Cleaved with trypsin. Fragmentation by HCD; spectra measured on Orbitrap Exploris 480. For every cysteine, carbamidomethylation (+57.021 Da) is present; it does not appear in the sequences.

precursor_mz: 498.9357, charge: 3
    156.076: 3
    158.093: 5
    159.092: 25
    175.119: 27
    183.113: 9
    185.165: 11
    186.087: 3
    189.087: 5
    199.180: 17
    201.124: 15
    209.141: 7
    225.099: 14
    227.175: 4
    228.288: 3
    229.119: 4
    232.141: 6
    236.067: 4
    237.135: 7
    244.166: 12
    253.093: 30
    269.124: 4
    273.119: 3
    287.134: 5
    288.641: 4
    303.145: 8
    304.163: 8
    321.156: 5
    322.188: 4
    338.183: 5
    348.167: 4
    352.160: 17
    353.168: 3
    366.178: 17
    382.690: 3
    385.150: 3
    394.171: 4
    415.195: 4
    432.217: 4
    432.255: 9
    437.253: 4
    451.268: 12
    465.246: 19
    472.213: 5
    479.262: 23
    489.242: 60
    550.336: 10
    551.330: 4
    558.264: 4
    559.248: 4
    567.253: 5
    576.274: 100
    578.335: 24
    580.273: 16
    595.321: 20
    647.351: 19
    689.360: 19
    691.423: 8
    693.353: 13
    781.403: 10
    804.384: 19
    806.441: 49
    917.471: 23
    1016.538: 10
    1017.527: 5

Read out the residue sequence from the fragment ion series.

Neutral precursor mass: 1493.785 Da, from m/z 498.9357 at charge 3+.

Stepping through the y ions from the C-terminus, beginning from water plus a proton (19.018):
y1 175.119: +156.101 = R
y2 304.163: +129.044 = E
y3 432.217: +128.054 = Q
y4 489.242: +57.025 = G
y5 576.274: +87.032 = S
y6 689.360: +113.086 = L/I
y7 804.384: +115.024 = D
y8 917.471: +113.087 = L/I
y9 1016.538: +99.067 = V
Mass difference, last y ion to MH+: 478.25 = residues not identified by this step

b series, reading in from the N-terminus, initial value a proton (1.007):
b2 227.175: +226.168 = a gap consistent with L/I + L/I
b4 479.262: +252.087 = a gap that may be D + H (this step gives no order)
b5 578.335: +99.073 = V
b7 806.441: +228.106 = a gap that may be D + L/I, or E + V, or M + P (this step gives no order)

So far the sequence reads {226.168}{252.087}VLDLSGQER, with masses in place of the unread parts. Read L as L or I.

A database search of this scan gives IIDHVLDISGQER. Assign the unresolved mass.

II accounts for the 226.168 gap (calc. 226.168).
DH accounts for the 252.087 gap (calc. 252.086).
Whole peptide: calculated 1493.784 Da, measured 1493.785.

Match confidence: 99%
Peak assignments:
y5: 576.274
y4: 489.242
b7: 806.441
DH internal: 253.093
y1: 175.119
b5: 578.335
b4: 479.262
y8: 917.471
y6: 689.360
IDHV internal: 465.246
y7: 804.384
IDH internal: 366.178
a2: 199.180
DHV internal: 352.160
IS internal: 201.124
DH-28 internal: 225.099
a4: 451.268
y9: 1016.538
a5: 550.336
IS-18 internal: 183.113
y2: 304.163
HV-28 internal: 209.141
HV internal: 237.135
y2-17: 287.134
y1-17: 158.093
y4-17: 472.213
y5-17: 559.248
y5^2: 288.641
y3: 432.217
b2: 227.175
ID internal: 229.119
y3-17: 415.195
y5-18: 558.264
GQ internal: 186.087
SGQ internal: 273.119